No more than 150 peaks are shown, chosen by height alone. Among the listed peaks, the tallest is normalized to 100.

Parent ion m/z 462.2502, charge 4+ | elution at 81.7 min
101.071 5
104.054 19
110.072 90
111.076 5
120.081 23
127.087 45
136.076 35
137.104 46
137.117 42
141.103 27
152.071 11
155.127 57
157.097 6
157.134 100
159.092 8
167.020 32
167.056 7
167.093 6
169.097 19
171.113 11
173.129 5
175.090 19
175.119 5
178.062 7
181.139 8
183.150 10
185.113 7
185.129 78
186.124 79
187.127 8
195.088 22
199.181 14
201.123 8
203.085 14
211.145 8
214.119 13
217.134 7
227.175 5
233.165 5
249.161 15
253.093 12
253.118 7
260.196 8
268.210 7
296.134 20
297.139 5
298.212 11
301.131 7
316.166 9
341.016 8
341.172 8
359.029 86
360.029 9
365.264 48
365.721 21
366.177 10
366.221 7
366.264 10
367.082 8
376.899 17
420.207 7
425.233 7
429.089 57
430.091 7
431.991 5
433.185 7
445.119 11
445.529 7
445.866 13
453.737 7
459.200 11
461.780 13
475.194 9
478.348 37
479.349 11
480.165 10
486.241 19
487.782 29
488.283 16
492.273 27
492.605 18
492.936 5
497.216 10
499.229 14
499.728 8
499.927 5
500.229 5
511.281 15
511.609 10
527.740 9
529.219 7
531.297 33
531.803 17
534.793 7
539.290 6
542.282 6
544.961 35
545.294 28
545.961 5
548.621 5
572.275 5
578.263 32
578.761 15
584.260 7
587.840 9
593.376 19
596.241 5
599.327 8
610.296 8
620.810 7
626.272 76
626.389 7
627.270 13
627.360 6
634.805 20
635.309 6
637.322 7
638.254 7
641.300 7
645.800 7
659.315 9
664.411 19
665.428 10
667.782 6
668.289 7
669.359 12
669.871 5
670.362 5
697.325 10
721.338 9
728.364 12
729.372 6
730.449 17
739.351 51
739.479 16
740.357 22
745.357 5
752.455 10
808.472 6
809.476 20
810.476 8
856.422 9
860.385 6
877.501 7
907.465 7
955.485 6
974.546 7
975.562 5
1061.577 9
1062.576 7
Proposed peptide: NVTGHYISPFHDIPLK[+8.0142]
Confidence: 99%
Modifications: a heavy SILAC label on K16; Chemical formula: C80[13C]6H128N20[15N]2O23; Precursor error: +2.8 ppm; Intensity explained: 35%; Precursor neutral mass: 1844.972 Da; Residues whose order the peaks leave open: N1-V2, H5-Y6
Assignments:
immonium H 110.072
immonium H 13C 111.076
immonium F 120.081
immonium Y 136.076
y1-H2O+ 137.117
y1+ 155.127
a2+ 186.124
a2+ 13C 187.127
b2+ 214.119
y2+ 268.210
int. TGH 296.134
int. TGH 13C 297.139
y3+ 365.264
y6++ 365.721
int. HDI 366.177
y6++ 13C 366.221
int. TGHY 459.200
y4+ 478.348
y4+ 13C 479.349
y8++ 487.782
y8++ 13C 488.283
y12+++ 492.273
y12+++ 13C 492.605
y12+++ 13C2 492.936
int. PFHD 497.216
y13+++ 511.281
y9++ 531.297
y9++ 13C 531.803
y14+++ 544.961
y14+++ 13C 545.294
y10++ 587.840
y5+ 593.376
int. PFHDI 610.296
y7+ 877.501
y8+ 974.546
y9+ 1061.577
y9+ 13C 1062.576

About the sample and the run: Species of origin: Homo sapiens. Recorded for this sample: strain: SNU-1; material: cells; health: stomach cancer; fraction: fraction 7. The peptides come from proteins digested with trypsin. The fragmentation method was HCD, and the measurements were made on Q Exactive.